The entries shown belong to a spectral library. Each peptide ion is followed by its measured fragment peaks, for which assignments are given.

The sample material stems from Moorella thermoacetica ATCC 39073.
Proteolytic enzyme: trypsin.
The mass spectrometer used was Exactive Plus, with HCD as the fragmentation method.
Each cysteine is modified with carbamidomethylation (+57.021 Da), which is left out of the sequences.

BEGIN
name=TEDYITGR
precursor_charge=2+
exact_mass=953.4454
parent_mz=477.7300
70.066	33
72.082	36
74.061	49 a1+
84.045	26 immonium E-H2O
84.081	27
86.097	95 immonium L/I
101.071	15
102.055	15 immonium E
104.053	20
110.072	23
112.087	8 immonium R-NH3
115.087	13
120.081	19
129.102	38
130.086	9
133.043	8
136.076	32 immonium Y
140.071	20
141.065	5 int(TG-H2O)
141.102	5
143.081	5
143.118	6
145.097	5
147.113	13
158.093	12 y1-NH3+
159.076	9 int(TG)
165.069	21
168.066	18
170.045	5
173.129	11
175.119	39 y1+
185.092	16
193.097	6
200.139	7
203.103	100 a2+
212.103	6
231.097	46 b2+
232.140	11 y2+
238.082	6
245.077	6 int(ED)
246.156	57
249.159	9 int(YI-CO)
251.102	7 int(DY-CO)
259.073	5
276.101	11
277.155	5 int(YI)
279.097	7 int(DY)
316.161	9 y3-NH3+
328.114	7 b3-H2O+
333.188	32 y3+
346.124	23 b3+
347.136	6
361.182	9
377.154	5
446.272	32 y4+
460.259	6
539.254	6
607.319	13
609.335	41 y5+
678.355	15
709.360	5
724.361	74 y6+
824.388	6
853.402	6 y7+
END
Confidence: 0.99

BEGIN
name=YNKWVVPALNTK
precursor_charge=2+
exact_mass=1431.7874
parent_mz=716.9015
101.071	4
110.071	6
120.081	7
129.102	100 y1-H2O+
130.086	6 y1-NH3+
136.075	41 immonium Y
143.118	4
147.112	13 y1+
157.133	5 int(AL-CO)
159.091	9 immonium W
169.097	6 int(PA)
169.133	4 int(VP-CO)
173.128	5
175.119	12
183.149	5
185.128	11 int(AL)
187.144	12
197.128	4 int(VP)
201.123	5
208.108	4
215.138	8
226.118	18
232.140	9
233.092	7
243.146	11 int(NK)
248.160	8 y2+
250.118	4 a2+
261.086	5 b2-NH3+
278.113	18 b2+
282.181	5 int(PAL)
286.154	5 int(WV)
345.177	5 y3-NH3+
362.203	15 y3+
388.196	4 b3-H2O+
389.181	11 b3-NH3+
396.223	8 int(PALN)
406.207	9 b3+
475.287	8 y4+
497.270	4 int(PALNT)
513.318	4 int(KWVV)
547.253	4
574.274	5 b4-H2O+
578.348	7 y10++
592.286	19 b4+
603.320	5
618.277	5
625.366	7 y6-H2O+
626.354	7 y6-NH3+
643.376	77 y6+
689.315	7
691.353	7 b5+
708.384	4 precursor-NH3++
742.444	28 y7+
790.363	17
817.453	5
841.512	27 y8+
842.535	8
903.451	9
918.503	5
986.493	4
1001.536	4
1027.591	24 y9+
1073.518	6
1137.512	4
END
Confidence: 0.99

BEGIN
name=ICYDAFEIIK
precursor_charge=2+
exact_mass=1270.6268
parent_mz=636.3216
120.081	11 immonium F
129.102	14 y1-H2O+
130.086	9 y1-NH3+
131.118	39
133.043	8 immonium C(cam)
136.075	16 immonium Y
147.113	18 y1+
155.117	14
157.133	11
159.091	7
171.149	10
173.128	38
175.119	4
183.113	19
199.144	6
201.123	29
218.150	7
225.122	5
227.102	16
246.126	12 a2+
252.134	34
257.095	14
260.196	9 y2+
270.144	91
274.121	28 b2+
277.118	6
288.155	19
296.105	17
313.128	6
314.171	6
331.233	5
337.223	5
340.186	13
348.154	6 int(AFE)
355.233	13
373.243	9
373.282	6 y3+
383.229	8
402.271	14
435.749	44
439.127	6 int(CYD)
463.180	10 int(DAFE)
469.228	12
502.322	6 y4+
531.314	7
540.265	17
576.264	7
625.355	8
626.245	7
644.396	14
649.391	8 y5+
653.349	16
720.427	14 y6+
724.384	9
739.329	6
761.439	11
773.440	8
835.454	21 y7+
870.491	100
983.577	5
998.518	31 y8+
1070.611	11
1157.642	6
1158.543	12 y9+
END
Confidence: 0.99

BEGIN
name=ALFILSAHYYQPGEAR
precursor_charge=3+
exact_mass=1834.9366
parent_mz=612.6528
129.102	38
130.086	10
136.076	27 immonium Y
143.118	7
147.113	14
155.081	7 int(PG)
157.133	100 a2+
159.091	11
171.113	6
173.128	7 int(LS-CO)
175.119	26 y1+
183.112	7 int(LS-H2O)
185.128	47 b2+
185.164	7
199.180	9
201.123	14 int(LS)
209.103	10 int(AH)
229.118	6
233.164	58 int(LF-CO)
239.094	11
242.186	6
246.156	34 y2+
261.159	29 int(LF)
265.140	9 y5++
273.133	7 int(HY-CO)
287.175	14
296.134	14 int(SAH)
299.060	8
301.060	7
301.129	12 int(HY)
311.170	8
332.196	33 b3+
339.166	6
355.069	27
357.067	53
381.224	8
400.257	6
409.220	11 int(LSAH)
432.218	7 y4+
459.199	9 int(SAHY)
512.241	9 y5-NH3+
523.299	13
529.272	89 y5+
544.286	6
560.762	35 y9++
572.280	10
590.349	6
596.278	9 y10++
639.796	23 y11++
657.329	24 y6+
669.373	7
696.337	47 y12++
752.879	19 y13++
786.444	6
820.392	61 y7+
826.411	21 y14++
832.433	6
863.398	9
864.436	6
983.456	74 y8+
1120.515	23 y9+
1191.548	7 y10+
1278.585	17 y11+
1391.673	7 y12+
END
Confidence: 0.99